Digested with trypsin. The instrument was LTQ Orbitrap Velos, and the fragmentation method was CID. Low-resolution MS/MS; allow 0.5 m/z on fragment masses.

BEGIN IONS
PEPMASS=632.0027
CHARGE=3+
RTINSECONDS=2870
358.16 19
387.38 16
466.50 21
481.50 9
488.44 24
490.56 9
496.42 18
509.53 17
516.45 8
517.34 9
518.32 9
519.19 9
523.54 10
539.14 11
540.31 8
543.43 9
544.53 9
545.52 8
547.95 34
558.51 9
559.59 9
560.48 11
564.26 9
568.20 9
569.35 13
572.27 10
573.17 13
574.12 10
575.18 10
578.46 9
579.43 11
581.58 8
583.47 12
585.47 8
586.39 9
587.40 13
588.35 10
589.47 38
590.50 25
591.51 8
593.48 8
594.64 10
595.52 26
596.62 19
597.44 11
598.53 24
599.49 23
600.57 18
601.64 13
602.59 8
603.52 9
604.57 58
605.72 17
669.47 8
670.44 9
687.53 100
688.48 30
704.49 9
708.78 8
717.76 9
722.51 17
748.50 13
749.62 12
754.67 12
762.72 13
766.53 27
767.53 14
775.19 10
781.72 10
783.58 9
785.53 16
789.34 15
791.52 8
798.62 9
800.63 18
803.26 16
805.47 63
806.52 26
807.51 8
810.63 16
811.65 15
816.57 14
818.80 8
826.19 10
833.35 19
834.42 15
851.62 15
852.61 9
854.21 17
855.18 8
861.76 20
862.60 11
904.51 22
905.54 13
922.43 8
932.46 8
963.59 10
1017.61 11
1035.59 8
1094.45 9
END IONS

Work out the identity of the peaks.
387.38  y3+
466.50  b8++
488.44  y4+
547.95  b9++
558.51  b5+
604.57  y10++ or b10++
687.53  y6+
688.48  y6+ iso1
754.67  b13++
800.63  y7+
816.57  b7+
861.76  y14++
963.59  y8+

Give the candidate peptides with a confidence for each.
TAKKEEEDYIAQTLVR
Chance of being right: 0.99
Runners-up: n/a